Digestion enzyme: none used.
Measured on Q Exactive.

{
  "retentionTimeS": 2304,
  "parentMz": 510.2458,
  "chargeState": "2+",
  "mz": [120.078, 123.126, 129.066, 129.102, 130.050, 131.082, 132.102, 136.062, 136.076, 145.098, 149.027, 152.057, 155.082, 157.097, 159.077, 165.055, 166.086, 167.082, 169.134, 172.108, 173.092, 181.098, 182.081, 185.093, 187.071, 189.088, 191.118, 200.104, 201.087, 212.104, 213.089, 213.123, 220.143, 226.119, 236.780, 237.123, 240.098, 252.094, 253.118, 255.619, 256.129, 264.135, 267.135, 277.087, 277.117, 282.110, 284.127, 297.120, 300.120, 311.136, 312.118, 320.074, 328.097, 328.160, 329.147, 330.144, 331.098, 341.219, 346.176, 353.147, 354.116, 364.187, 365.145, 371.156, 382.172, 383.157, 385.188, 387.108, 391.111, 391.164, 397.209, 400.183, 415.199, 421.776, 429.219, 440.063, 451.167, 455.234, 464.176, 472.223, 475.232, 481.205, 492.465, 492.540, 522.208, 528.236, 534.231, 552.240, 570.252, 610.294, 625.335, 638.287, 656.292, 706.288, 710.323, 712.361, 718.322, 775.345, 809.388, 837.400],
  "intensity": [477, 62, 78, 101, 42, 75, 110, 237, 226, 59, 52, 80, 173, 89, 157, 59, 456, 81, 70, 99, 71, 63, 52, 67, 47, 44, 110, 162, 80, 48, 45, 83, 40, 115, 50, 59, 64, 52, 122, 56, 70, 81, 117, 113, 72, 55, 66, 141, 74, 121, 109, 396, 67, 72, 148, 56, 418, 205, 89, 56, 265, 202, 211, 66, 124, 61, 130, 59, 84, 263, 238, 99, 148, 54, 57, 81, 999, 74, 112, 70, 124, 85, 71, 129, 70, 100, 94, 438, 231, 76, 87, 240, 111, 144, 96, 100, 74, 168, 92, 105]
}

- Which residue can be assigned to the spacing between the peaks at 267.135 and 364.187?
  The difference is 97.052, which corresponds to proline (P), residue mass 97.053.

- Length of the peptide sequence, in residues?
  It contains 9 residues.

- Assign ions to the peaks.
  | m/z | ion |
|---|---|
| 120.078 | Imm-F |
| 166.086 | y1 |
| 172.108 | a2 |
| 200.104 | b2 |
| 267.135 | y2 |
| 311.136 | b3-18 |
| 312.118 | b3-17 |
| 328.160 | AQQ internal |
| 329.147 | b3 |
| 346.176 | y3-18 |
| 364.187 | y3 |
| 382.172 | b4-18 |
| 383.157 | b4-17 |
| 400.183 | b4 |
| 528.236 | b5 |
| 638.287 | b6-18 |
| 656.292 | b6 |

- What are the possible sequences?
  QAEAQQPTF
Estimated confidence: near certain